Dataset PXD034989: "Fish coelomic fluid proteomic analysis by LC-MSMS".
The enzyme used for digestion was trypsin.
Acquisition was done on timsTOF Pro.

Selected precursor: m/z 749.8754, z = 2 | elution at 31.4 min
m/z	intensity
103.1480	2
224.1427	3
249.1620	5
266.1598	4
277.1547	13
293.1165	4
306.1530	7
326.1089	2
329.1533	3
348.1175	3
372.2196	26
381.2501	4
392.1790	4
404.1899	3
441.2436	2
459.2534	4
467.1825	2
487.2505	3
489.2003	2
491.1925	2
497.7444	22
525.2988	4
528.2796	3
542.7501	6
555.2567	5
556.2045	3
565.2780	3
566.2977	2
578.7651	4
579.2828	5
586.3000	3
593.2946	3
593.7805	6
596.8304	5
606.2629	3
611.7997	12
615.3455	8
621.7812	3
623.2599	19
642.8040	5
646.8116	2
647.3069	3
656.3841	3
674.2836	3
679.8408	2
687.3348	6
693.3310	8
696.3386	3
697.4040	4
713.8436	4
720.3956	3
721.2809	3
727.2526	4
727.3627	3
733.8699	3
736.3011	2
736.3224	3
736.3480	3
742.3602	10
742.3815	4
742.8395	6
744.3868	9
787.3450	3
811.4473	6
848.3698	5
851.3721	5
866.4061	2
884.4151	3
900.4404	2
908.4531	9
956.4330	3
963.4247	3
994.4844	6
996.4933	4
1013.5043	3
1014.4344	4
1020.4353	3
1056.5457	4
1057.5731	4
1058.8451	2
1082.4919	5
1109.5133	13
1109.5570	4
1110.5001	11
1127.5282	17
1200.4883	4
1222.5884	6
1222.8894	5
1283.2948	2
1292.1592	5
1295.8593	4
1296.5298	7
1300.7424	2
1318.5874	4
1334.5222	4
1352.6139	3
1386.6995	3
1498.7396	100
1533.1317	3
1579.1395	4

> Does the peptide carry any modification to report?
No modifications to list.

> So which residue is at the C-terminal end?
K, that is, lysine.

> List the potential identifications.
LYIDSYEKDPQK (very high)

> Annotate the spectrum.
249.16 -> a2, 277.15 -> b2, 372.22 -> y3, 392.18 -> internal YID, 487.25 -> y4, 497.74 -> y8++, 555.26 -> y9++, 611.80 -> y10++, 615.35 -> y5, 693.33 -> y11++, 727.36 -> y6-NH3, 744.39 -> y6, 884.42 -> b7, 994.48 -> y8, 1109.51 -> y9, 1110.50 -> b9-NH3, 1127.53 -> b9, 1222.59 -> y10, 1498.74 -> p